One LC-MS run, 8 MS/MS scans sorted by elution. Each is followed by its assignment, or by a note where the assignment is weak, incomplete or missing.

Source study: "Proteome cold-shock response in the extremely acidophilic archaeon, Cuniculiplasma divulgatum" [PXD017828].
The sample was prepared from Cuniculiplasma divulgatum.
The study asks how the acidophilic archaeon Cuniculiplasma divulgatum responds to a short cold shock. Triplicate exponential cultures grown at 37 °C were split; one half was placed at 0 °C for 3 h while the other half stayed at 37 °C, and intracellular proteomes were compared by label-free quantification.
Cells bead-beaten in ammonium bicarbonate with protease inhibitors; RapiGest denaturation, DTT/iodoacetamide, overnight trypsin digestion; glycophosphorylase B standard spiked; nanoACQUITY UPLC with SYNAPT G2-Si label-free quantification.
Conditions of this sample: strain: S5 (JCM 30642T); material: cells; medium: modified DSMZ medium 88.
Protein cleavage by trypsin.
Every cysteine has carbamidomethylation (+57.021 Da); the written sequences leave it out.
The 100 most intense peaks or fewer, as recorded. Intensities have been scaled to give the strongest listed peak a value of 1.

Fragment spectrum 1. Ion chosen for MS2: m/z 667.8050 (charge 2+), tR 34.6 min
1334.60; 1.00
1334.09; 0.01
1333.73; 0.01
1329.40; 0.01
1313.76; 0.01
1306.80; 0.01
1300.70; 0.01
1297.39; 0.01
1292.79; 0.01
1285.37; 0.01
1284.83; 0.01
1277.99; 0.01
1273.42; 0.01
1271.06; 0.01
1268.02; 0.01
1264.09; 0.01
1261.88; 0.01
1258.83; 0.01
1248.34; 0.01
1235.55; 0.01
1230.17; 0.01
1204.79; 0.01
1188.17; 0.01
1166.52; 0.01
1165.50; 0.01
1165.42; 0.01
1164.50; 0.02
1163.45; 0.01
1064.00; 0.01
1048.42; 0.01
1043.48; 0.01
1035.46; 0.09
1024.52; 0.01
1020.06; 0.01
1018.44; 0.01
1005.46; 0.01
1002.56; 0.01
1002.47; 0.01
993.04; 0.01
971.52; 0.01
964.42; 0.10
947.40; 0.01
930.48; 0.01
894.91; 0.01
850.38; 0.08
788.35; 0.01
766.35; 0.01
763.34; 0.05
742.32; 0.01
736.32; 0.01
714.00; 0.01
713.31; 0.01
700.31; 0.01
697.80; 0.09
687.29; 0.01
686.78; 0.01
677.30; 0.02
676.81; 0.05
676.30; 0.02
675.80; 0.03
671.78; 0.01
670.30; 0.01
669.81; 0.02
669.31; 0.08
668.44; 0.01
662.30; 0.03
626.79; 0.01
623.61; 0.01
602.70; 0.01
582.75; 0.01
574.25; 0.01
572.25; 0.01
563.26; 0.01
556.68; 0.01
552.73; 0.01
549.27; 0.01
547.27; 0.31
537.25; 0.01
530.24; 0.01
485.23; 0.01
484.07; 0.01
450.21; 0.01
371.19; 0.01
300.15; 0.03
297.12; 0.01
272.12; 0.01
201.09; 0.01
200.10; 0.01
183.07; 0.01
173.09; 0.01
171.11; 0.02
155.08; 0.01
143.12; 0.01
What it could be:
#1 VAEANSTDPGMSR, probability 99%
Explained peaks: 450.21 [y4]; 547.27 [y5]; 662.30 [y6]; 763.34 [y7]; 850.38 [y8]; 964.42 [y9]; 1035.46 [y10]; 1164.50 [y11]; 582.75 [y11++]; 1235.55 [y12]; 171.11 [b2]; 300.15 [b3]; 371.19 [b4]; 485.23 [b5]; 788.35 [b8]; 530.24 [y5-NH3]; 947.40 [y9-NH3]; 1018.44 [y10-NH3]; 574.25 [y11-NH3++]; 1334.60 [prec]; 272.12 [internal AEA]

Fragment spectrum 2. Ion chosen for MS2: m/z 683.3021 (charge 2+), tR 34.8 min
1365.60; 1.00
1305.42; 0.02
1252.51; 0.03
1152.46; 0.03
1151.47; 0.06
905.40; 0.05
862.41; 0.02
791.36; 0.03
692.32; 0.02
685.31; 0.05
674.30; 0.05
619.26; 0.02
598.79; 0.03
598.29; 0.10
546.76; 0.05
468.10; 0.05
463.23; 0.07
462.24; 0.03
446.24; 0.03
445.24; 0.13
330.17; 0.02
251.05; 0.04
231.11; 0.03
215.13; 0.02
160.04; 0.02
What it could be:
#1 ITDMNAEDNSQK, probability 90%
Explained peaks: 791.36 [y7]; 905.40 [y8]; 1151.47 [y10]; 1252.51 [y11]; 330.17 [b3]; 674.30 [prec-H2O++]; 1365.60 [prec]; 1152.46 [y10 M+1]

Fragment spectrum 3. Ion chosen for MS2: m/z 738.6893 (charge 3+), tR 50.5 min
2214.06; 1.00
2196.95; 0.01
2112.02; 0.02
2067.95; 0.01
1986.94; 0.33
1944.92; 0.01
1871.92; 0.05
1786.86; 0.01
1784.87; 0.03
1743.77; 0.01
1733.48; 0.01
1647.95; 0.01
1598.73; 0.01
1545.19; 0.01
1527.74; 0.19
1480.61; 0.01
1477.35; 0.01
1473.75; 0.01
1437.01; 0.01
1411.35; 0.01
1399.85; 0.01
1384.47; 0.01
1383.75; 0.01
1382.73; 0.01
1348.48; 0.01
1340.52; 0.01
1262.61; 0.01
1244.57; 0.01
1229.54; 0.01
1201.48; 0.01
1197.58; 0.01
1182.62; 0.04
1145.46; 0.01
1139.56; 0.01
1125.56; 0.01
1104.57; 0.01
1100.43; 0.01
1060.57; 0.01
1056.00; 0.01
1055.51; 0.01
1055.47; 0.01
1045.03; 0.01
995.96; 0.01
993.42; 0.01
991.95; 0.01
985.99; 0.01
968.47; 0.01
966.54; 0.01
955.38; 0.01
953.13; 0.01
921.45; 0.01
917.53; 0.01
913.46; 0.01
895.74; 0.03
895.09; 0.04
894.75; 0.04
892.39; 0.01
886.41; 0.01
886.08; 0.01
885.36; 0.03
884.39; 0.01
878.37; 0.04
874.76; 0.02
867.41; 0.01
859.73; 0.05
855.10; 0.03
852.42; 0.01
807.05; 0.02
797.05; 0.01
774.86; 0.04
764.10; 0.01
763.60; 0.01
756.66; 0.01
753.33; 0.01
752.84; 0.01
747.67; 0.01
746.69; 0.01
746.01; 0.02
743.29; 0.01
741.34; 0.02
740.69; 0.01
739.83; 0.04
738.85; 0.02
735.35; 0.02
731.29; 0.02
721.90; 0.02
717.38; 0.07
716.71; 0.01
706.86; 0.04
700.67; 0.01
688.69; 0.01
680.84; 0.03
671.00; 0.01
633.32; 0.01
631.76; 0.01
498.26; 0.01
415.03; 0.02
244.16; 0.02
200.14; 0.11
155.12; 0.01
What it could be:
#1 NIDSGSEESISESGHQLSLPK, probability 90%
Explained peaks: 244.16 [y2]; 966.54 [y9]; 1182.62 [y11]; 1382.73 [y13]; 1784.87 [y17]; 1871.92 [y18]; 1986.94 [y19]; 700.67 [y20+++]; 2067.95 [b20]; 2214.06 [prec]

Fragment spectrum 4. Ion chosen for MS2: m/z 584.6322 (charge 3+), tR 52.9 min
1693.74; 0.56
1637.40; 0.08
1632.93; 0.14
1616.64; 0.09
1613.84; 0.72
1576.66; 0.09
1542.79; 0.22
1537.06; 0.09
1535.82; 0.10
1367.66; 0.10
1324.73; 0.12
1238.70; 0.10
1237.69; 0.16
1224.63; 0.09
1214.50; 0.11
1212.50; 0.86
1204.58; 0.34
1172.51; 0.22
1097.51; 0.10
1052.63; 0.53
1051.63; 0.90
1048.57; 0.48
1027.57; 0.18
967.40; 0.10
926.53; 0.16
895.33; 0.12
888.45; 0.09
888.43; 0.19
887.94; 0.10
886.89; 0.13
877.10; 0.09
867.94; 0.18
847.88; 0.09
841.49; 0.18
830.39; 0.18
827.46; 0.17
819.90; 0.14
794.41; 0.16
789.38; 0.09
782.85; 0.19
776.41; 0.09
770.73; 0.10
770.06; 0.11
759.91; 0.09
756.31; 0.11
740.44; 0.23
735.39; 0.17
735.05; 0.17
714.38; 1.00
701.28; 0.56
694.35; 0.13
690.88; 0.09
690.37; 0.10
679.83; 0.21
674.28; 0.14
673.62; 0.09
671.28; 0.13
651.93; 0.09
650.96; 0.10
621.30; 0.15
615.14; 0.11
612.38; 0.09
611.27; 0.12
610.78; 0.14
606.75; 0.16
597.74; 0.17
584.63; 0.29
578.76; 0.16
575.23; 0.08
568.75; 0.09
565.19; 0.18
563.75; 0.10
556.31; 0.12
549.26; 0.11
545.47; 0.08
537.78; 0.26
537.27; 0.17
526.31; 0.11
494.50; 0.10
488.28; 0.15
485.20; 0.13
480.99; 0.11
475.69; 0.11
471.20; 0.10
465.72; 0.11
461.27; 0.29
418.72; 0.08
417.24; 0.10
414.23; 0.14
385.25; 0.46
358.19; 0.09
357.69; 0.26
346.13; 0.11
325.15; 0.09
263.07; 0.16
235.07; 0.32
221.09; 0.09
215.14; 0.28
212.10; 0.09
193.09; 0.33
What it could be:
#1 TDPNSGEPLTQNIPLR, probability 99%
Explained peaks: 385.25 [y3]; 612.38 [y5]; 740.44 [y6]; 841.49 [y7]; 1051.63 [y9]; 526.31 [y9++]; 1237.69 [y11]; 1324.73 [y12]; 1535.82 [y14]; 701.28 [b7]; 1367.66 [b13]; 759.91 [y14-NH3++]; 584.63 [prec+++]; 1052.63 [y9 M+1]; 1238.70 [y11 M+1]

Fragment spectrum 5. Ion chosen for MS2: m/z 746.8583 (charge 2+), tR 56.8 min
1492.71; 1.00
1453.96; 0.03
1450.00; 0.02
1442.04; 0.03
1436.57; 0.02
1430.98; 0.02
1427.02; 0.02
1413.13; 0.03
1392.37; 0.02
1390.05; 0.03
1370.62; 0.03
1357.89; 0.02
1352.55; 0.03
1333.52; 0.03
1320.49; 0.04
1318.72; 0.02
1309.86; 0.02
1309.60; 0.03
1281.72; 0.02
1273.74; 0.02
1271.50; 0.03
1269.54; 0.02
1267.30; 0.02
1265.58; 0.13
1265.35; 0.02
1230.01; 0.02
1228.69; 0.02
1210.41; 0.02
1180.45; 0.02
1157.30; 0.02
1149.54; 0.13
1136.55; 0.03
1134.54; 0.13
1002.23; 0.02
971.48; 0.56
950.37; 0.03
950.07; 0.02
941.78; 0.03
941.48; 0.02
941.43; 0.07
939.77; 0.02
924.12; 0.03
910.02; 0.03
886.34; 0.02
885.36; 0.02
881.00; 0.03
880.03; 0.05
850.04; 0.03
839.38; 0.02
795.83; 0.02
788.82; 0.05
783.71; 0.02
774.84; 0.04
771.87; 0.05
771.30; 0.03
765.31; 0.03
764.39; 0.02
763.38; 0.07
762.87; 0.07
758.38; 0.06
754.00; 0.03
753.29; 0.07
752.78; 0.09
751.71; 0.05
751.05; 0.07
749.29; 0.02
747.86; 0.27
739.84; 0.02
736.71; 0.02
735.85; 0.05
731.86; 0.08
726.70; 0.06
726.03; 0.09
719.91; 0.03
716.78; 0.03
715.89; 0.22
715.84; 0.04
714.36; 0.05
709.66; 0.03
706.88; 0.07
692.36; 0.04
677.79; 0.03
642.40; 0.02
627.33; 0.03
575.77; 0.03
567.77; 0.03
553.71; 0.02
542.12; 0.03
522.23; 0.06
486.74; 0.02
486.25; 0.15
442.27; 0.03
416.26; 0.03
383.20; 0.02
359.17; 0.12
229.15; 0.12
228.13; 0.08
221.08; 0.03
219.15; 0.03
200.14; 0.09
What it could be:
#1 NLMYPDEVDAIGR, probability 90%
Explained peaks: 416.26 [y4]; 971.48 [y9]; 486.25 [y9++]; 1134.54 [y10]; 567.77 [y10++]; 1265.58 [y11]; 228.13 [b2]; 359.17 [b3]; 522.23 [b4]; 200.14 [a2]; 1492.71 [prec]

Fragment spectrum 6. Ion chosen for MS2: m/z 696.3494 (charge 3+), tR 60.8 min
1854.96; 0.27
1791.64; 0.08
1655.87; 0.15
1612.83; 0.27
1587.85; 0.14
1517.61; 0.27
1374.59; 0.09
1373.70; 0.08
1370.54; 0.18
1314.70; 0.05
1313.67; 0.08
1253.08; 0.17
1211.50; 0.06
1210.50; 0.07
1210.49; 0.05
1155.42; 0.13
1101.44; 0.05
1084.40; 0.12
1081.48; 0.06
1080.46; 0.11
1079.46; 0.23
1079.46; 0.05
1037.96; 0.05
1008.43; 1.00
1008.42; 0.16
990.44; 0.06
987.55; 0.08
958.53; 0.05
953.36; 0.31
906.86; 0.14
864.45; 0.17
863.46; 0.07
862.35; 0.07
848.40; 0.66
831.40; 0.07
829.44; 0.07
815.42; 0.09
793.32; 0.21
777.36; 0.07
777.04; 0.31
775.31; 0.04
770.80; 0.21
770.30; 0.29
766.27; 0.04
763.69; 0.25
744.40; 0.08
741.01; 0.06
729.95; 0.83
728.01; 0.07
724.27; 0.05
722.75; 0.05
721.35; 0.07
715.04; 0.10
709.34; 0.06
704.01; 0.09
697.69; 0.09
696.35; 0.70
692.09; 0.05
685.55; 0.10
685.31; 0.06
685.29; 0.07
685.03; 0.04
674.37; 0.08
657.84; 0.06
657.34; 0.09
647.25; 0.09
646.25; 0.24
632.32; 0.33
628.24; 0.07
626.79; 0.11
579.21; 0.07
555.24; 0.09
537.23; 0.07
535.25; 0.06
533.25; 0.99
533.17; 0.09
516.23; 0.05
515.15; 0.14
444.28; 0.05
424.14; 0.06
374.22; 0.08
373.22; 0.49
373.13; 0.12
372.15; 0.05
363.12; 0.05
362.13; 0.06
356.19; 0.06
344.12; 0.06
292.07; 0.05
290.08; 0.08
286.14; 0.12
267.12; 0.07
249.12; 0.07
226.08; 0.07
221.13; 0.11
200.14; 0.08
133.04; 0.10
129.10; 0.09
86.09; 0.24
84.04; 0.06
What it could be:
#1 MTEIGEIPEEWEAKPLSK, probability 90%
Explained peaks: 444.28 [y4]; 958.53 [y8]; 1313.67 [y11]; 657.34 [y11++]; 1612.83 [y14]; 863.46 [y15++]; 1854.96 [y16]; 362.13 [b3]; 344.12 [b3-H2O]; 696.35 [prec+++]; 657.84 [y11++ M+1]

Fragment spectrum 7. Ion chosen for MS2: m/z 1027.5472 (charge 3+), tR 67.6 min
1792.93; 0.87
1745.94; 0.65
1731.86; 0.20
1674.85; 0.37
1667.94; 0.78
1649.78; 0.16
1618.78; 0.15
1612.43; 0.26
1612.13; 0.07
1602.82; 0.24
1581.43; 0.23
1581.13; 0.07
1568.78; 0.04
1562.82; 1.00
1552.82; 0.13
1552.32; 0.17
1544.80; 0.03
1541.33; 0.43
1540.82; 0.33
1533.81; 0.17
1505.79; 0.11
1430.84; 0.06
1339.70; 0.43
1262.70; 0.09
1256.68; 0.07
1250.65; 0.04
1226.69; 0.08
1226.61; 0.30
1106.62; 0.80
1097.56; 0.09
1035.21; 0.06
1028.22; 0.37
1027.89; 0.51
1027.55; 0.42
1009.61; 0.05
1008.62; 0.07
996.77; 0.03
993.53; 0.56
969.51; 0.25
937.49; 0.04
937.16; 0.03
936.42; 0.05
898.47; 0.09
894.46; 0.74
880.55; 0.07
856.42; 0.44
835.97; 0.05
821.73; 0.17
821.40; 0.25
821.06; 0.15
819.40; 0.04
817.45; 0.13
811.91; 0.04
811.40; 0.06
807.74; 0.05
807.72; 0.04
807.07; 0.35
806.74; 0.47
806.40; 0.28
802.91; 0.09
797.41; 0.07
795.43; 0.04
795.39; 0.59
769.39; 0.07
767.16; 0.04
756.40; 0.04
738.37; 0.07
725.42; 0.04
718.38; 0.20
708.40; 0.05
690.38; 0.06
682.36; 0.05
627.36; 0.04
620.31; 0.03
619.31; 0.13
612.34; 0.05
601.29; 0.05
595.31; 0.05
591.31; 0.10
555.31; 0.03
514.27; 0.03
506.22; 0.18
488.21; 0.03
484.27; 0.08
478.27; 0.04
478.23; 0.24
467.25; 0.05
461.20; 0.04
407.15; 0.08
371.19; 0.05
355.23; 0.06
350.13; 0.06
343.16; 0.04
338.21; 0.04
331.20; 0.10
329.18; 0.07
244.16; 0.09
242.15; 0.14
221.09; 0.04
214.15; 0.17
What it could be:
#1 VLDEKDEIISAVKPCIVSVTQEINQPR, probability 60%
#2 anything else, probability 40%
Explained peaks: 514.27 [y4]; 627.36 [y5]; 756.40 [y6]; 1027.55 [prec+++]; 1540.82 [prec++]; 1027.89 [prec+++ M+1]; 1028.22 [prec+++ M+2]; 1541.33 [prec++ M+1]

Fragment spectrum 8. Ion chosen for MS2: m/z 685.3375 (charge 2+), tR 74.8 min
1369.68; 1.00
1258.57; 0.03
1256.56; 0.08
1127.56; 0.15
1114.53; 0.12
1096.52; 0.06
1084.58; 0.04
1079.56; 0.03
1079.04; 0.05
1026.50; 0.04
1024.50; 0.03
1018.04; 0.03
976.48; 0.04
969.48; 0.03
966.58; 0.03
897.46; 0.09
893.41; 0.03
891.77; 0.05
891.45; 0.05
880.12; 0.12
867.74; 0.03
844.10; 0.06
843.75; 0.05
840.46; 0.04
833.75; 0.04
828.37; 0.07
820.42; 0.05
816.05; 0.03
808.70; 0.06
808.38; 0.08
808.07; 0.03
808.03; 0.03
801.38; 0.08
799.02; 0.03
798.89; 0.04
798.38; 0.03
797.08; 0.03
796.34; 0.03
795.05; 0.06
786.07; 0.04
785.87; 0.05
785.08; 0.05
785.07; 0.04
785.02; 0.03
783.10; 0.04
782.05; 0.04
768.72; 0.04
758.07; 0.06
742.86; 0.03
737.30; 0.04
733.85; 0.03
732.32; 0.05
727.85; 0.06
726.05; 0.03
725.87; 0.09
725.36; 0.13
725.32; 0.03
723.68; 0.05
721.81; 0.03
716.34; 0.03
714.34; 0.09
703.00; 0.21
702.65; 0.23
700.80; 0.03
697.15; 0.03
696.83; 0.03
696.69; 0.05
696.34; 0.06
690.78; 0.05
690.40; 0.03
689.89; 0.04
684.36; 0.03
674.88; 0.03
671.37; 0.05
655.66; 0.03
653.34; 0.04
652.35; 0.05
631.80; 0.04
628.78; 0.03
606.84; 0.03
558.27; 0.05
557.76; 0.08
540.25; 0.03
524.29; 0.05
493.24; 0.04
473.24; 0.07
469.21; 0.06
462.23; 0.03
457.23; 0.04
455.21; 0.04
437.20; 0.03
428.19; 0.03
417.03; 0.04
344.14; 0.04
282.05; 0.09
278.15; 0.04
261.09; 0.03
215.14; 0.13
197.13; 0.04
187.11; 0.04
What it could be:
#1 ELTEIMEFVMK, probability 90%
Explained peaks: 278.15 [y2]; 524.29 [y4]; 653.34 [y5]; 897.46 [y7]; 1026.50 [y8]; 1127.56 [y9]; 455.21 [b4-H2O]; 828.37 [b7-H2O]; 215.14 [a2]; 1369.68 [prec]